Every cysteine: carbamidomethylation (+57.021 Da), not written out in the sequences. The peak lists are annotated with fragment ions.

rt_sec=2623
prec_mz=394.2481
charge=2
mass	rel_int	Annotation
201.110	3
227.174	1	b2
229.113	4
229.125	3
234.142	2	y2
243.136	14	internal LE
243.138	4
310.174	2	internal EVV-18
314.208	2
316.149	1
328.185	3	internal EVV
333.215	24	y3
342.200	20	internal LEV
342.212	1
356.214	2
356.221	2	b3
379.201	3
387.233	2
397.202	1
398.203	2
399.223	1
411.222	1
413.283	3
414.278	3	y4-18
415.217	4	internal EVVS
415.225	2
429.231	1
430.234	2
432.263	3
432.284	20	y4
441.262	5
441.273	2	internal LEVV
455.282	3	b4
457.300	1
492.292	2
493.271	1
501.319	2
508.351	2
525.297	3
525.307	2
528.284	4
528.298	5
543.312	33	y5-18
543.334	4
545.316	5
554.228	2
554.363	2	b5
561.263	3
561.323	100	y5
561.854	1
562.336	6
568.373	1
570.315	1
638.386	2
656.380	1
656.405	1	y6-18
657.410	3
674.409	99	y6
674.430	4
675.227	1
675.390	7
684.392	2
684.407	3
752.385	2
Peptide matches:
#1 LLEVVSK [0.95]
Theoretical neutral mass: 786.4851 Da
Backbone bonds with an ion: 5 of 6
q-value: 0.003
Specificity: one end was not made by the enzyme
Residues whose order the peaks leave open: S6-K7

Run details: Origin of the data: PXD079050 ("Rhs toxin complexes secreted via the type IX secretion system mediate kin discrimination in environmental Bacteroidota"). Origin (species): Chryseobacterium nematophagum. Experimental condition: material: culture supernatant (secreted proteins); genotype: wild type; time: overnight culture; extract: TCA precipitation. Digestion of the proteins employed trypsin. Acquisition was done on timsTOF HT.